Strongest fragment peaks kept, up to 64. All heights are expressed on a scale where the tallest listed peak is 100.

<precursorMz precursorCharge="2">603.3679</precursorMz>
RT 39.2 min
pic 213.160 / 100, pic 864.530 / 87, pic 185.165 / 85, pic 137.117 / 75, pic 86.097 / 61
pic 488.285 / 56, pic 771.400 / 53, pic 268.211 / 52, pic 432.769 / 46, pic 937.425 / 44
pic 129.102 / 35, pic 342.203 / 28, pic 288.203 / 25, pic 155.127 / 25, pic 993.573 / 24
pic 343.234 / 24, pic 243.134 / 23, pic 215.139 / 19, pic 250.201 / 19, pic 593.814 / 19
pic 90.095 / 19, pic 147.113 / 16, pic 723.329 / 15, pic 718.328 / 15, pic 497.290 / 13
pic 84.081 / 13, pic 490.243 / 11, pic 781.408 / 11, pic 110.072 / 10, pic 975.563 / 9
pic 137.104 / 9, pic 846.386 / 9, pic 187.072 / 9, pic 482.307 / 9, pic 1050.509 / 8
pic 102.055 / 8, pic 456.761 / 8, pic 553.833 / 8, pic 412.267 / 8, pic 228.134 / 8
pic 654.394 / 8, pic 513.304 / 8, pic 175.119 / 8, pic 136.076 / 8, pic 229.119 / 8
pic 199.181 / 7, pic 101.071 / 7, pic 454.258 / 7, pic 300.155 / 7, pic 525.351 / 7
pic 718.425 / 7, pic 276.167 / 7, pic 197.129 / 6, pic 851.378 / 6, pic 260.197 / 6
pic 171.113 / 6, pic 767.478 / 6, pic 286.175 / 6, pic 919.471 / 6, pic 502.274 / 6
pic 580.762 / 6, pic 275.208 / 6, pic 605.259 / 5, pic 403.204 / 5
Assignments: y1 = 147.113; y2 = 275.208; y3 = 412.267; y4 = 525.351; y5 = 654.394; y6 = 767.478; y7 = 864.530; y7^2+ = 432.769; y8 = 993.573; y8^2+ = 497.290; y9^2+ = 553.833; b2 = 213.160; b3 = 342.203; y1-H2O = 129.102; y8-H2O = 975.563; y8-H2O^2+ = 488.285; a2 = 185.165; internal LE-CO = 215.139; internal LE = 243.134; internal PIEIHK = 718.425; immonium K-NH3 = 84.081; immonium L/I = 86.097; immonium E = 102.055; immonium H = 110.072
Possible sequences:
- VLEPIEIHKK, 0.99
Mods: none
Error: +2.7 ppm
Cleavages seen: 9 of 9
Source protein: Eukaryotic translation initiation factor 3 subunit L (eIF3l, Q9VTU4)
Observed mass: 1204.721 Da
Order not shown by the fragments: none

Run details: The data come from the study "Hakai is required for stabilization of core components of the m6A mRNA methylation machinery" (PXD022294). Organism of origin: Drosophila melanogaster. Digestion protease: trypsin. Mass spectrometer: Q Exactive Plus. Fragmentation method: HCD.